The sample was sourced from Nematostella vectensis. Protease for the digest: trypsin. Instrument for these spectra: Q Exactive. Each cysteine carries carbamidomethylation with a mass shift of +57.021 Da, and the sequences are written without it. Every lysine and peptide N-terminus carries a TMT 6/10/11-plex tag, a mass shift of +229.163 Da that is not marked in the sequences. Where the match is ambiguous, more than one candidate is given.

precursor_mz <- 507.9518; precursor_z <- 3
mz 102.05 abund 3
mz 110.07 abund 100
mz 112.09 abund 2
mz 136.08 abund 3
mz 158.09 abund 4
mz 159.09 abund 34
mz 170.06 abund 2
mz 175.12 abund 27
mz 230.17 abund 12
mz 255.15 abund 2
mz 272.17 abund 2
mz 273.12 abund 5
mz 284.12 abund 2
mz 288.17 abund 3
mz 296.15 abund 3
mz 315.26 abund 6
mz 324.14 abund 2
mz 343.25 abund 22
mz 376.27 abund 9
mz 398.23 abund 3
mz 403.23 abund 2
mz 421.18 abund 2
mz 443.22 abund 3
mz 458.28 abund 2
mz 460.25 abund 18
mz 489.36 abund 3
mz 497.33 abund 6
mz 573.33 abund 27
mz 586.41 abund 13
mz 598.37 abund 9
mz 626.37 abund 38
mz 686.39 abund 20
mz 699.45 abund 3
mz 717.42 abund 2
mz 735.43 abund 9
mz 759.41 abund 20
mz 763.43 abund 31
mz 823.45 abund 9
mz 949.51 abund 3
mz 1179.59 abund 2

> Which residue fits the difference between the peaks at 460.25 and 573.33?
The distance between the peaks is 113.08, which fits the residue mass of leucine or isoleucine (L/I), 113.08.

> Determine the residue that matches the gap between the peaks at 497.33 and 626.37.
A gap of 129.04 fits glutamate (E), residue mass 129.04.

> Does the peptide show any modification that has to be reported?
No modification to report.

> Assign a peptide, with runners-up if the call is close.
LPGEHWLGLDR, very strong

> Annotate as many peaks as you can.
102.05,immonium E
110.07,immonium H
112.09,immonium R-17
158.09,y1-17
159.09,immonium W
175.12,y1
230.17,intact tag
273.12,y2-17
284.12,int. PGE
296.15,int. HW-28
315.26,a1
324.14,int. HW
343.25,b1
403.23,y3
421.18,int. PGEH
443.22,y4-17
460.25,y4
497.33,b3
573.33,y5
598.37,a4
626.37,b4
735.43,a5
759.41,y6
763.43,b5
949.51,b6
1179.59,y10

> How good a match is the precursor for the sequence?
The calculated m/z is 507.9507, so the error is +2.2 ppm.

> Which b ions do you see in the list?
b1, b3, b4, b5 and b6.

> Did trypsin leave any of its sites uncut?
None were missed.